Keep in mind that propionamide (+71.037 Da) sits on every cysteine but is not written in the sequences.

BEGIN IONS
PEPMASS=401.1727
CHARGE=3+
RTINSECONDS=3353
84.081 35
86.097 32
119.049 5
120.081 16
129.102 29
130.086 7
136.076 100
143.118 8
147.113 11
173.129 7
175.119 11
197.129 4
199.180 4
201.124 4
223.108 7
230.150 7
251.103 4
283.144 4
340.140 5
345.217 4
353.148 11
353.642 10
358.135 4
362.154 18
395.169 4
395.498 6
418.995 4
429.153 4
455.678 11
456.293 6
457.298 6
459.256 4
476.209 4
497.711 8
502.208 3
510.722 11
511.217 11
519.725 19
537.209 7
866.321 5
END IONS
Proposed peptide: YSLDPENPTK with a calcium ion in place of two protons (+37.947 Da); the site is not settled, 90%
Protein: Large ribosomal subunit protein uL22 (RPL17, P18621)
Peak identities:
immonium K-NH3: 84.08
immonium L/I: 86.10
y1-H2O: 129.10
y1-NH3: 130.09
immonium Y: 136.08
y1: 147.11
internal SL-CO: 173.13
internal SL: 201.12
a2: 223.11
y2-H2O: 230.15
b2: 251.10
y3: 345.22
y6-H2O++: 353.15
y6-NH3++: 353.64
y6++: 362.15
prec-H2O+++: 395.17
prec-NH3+++: 395.50
y4: 459.26
y8++: 476.21
y9-H2O++: 510.72
y9-NH3++: 511.22
y9++: 519.73

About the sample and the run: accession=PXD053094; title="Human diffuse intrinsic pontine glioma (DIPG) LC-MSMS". Biological source: Homo sapiens. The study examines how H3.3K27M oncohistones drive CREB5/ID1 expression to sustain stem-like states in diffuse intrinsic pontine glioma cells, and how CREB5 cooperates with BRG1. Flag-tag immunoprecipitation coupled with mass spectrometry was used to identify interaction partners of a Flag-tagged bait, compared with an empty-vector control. The sample: material: anti-Flag immunoprecipitate from whole-cell lysate; extract: Flag affinity pull-down, SDS-PAGE gel bands. Enzyme used for proteolysis: trypsin. Peptides were fragmented with HCD and the spectra were recorded on Q Exactive HF.